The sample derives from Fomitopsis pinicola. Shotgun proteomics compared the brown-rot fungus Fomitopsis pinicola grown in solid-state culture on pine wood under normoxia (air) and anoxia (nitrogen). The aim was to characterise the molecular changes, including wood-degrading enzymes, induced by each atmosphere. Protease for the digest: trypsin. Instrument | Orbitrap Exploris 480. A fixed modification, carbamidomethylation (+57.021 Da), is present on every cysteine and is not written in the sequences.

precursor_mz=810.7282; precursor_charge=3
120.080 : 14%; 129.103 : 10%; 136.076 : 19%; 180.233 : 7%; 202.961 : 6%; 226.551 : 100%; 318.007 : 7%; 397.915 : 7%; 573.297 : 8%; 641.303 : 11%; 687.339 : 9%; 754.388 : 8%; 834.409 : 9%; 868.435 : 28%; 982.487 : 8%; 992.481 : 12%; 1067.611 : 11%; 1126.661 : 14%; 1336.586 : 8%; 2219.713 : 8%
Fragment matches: F immonium = 120.080, y1-18 = 129.103, y6 = 573.297, b5 = 641.303, y7 = 687.339, b6 = 754.388, y8 = 834.409, b7 = 868.435, y10 = 992.481, y13 = 1336.586
Peptide call: HNLEFINILNDDGTFNSNAGPK
ID confidence: 0.90
Modifications: none
Error: +0.7 ppm
Matched intensity: 39%
Cleavages seen: 8 of 21
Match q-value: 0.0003
From protein: valine--tRNA ligase (FOMPIDRAFT_1153714, S8DM94)
Observed mass: 2429.163 Da